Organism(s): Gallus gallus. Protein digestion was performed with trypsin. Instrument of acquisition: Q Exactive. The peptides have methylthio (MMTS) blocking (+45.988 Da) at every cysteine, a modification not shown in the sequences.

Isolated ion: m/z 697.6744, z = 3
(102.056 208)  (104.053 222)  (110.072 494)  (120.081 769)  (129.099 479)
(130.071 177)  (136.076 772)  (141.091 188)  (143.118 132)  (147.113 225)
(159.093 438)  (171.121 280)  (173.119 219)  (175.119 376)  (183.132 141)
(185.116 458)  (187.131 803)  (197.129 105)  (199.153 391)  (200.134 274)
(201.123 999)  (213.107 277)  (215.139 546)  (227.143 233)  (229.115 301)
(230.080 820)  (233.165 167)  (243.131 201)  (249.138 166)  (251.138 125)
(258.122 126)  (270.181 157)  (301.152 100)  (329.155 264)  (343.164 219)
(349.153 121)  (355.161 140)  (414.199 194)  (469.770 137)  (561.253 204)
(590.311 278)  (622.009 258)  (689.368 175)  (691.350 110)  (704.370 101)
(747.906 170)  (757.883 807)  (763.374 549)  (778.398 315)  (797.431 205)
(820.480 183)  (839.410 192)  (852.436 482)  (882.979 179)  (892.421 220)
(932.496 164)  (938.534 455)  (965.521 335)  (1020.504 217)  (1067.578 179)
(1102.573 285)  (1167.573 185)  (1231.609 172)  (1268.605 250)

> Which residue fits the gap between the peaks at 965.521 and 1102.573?
The residue matching the gap of 137.052 is histidine (H), residue mass 137.059.

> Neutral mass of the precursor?
2090.001 Da, where the mass equals 3 times (m/z − 1.00728).

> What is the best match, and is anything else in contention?
DLNAYPWEHLYVMVNAR
Posterior probability: 0.99

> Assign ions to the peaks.
a2 201.123, y12^2 757.883, immonium Y 136.076, immonium H 110.072, y7 852.436, immonium W 159.093, y1 175.119, y8 965.521, b2 229.115, y9 1102.573, y5 590.311, immonium M 104.053, b3 343.164, immonium E 102.056, b4 414.199, y13^2 839.410, y6 689.368, y10 1231.609

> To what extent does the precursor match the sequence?
The m/z should be 697.6754 in theory, so the error is -1.4 ppm.